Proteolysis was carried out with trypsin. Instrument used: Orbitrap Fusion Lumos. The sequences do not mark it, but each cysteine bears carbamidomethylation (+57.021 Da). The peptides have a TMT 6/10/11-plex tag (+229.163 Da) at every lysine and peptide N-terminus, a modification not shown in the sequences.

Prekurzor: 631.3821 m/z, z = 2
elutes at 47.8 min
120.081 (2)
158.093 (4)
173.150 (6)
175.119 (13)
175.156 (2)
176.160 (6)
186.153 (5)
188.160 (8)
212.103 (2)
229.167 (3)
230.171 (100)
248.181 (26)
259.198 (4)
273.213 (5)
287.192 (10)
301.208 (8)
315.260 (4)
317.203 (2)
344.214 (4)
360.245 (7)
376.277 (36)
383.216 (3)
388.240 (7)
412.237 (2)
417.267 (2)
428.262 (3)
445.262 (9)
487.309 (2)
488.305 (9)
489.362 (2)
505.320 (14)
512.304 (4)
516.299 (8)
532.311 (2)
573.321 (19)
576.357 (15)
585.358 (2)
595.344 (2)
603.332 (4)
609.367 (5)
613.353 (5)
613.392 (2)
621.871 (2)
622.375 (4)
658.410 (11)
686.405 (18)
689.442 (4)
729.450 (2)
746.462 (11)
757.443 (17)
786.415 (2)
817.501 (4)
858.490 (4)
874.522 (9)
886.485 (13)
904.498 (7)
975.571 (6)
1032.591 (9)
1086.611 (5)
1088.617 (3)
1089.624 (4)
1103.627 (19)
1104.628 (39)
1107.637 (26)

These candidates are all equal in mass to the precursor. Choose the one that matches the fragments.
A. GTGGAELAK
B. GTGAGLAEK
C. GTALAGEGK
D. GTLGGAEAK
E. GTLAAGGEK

Pick B, GTGAGLAEK. Matched b and y fragment ions: 10 for A, 16 for B, 6 for C, 8 for D and 8 for E.

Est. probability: 99%
Annotated peaks:
- whole tag, 230.17
- a1, 259.20
- b1, 287.19
- a2, 360.25
- y1, 376.28
- b2, 388.24
- a3, 417.27
- b3, 445.26
- y2-H2O, 487.31
- a4, 488.31
- y2, 505.32
- b4, 516.30
- b5, 573.32
- y3, 576.36
- precursor-H2O++, 622.38
- a6, 658.41
- b6, 686.41
- y4, 689.44
- a7, 729.45
- y5, 746.46
- b7, 757.44
- y6, 817.50
- a8, 858.49
- y7, 874.52
- b8, 886.49
- y8, 975.57